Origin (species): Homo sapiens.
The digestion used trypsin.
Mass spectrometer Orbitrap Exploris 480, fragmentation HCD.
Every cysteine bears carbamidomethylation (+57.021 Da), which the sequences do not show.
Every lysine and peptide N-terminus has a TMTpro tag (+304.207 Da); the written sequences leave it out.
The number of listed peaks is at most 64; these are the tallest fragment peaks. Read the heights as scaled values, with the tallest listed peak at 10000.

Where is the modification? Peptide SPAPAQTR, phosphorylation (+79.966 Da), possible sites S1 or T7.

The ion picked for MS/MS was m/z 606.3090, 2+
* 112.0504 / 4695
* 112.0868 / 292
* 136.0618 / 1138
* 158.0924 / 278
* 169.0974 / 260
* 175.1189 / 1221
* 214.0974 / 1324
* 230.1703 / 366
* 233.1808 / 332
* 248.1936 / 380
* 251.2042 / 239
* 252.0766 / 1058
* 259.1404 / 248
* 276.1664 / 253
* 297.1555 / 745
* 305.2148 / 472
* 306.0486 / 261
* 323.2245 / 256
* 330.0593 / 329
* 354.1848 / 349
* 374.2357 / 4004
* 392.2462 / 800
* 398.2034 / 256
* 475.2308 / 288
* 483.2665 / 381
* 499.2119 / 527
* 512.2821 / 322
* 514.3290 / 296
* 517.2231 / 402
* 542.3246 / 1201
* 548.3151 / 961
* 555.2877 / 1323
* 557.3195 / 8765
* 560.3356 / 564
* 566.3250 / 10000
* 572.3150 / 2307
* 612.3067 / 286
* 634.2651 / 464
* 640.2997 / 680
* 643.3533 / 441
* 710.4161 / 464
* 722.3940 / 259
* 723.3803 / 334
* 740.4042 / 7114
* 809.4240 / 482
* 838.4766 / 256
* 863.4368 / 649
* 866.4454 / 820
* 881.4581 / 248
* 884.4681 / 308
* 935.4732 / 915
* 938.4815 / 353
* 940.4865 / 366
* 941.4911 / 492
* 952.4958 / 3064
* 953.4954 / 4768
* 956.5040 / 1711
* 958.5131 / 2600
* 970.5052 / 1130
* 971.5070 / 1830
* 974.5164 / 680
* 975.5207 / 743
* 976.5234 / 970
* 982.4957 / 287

Take y5 at 572.3150, b3 at 640.2997 and y7 at 740.4042: this evidence fits S1 and not T7. The modification resides on S1; written in full, S(+79.97)PAPAQTR.

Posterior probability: 99%
Assignments:
112.09,imm(R-NH3)
158.09,y1-NH3
175.12,y1
259.14,y2-NH3
276.17,y2
297.16,PAQ internal
305.21,intact tag
398.20,PAQT internal
542.32,b3-H3PO4
555.29,y5-NH3
557.32,precursor-H3PO4^2
572.32,y5
612.31,a3
640.30,b3
643.35,y6
710.42,b5-H3PO4
722.39,y7-H2O
723.38,y7-NH3
740.40,y7
838.48,b6-H3PO4